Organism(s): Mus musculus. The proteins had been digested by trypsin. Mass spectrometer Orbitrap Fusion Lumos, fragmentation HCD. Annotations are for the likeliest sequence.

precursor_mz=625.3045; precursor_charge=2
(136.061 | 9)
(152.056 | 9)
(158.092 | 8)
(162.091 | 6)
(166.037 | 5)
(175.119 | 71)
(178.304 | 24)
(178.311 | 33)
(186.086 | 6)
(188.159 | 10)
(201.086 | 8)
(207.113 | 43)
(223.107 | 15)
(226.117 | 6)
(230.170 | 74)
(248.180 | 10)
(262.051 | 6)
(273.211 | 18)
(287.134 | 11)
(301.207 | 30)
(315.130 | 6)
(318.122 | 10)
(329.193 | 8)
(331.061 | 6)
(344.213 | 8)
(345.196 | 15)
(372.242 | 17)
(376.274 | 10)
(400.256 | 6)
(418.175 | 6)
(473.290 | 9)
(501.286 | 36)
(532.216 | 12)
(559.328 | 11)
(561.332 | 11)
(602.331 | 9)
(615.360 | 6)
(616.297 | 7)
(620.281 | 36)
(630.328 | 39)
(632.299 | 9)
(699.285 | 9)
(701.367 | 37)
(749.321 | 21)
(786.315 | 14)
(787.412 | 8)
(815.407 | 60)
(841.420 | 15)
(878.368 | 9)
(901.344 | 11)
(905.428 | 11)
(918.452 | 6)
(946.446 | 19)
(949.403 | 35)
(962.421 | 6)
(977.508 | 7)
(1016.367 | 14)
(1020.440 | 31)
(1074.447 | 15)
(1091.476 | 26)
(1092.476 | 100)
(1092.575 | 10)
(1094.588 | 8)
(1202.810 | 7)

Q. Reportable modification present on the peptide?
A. Yes. Present: a TMT 6/10/11-plex tag on the N-terminus.

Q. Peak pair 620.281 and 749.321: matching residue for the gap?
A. Observed 129.040, residue mass 129.043, matched to glutamate (E).

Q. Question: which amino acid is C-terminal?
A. Arginine (R)

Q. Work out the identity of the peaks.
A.
y1-NH3	158.092
y1	175.119
int. AN	186.086
int. AE	201.086
cleaved tag	230.170
a1	273.211
y2-NH3	287.134
b1	301.207
int. EAN	315.130
b2	372.242
y3-NH3	418.175
a3	473.290
b3	501.286
y4-NH3	532.216
a4	602.331
precursor-H2O^2+	616.297
y5	620.281
b4	630.328
b5	701.367
y6	749.321
a6	787.412
b6	815.407
y7	878.368
a7	918.452
b7	946.446
y8	949.403

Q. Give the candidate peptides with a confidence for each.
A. (tmt)-AAEEANMER 99%

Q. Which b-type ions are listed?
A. b1, b2, b3, b4, b5, b6 and b7.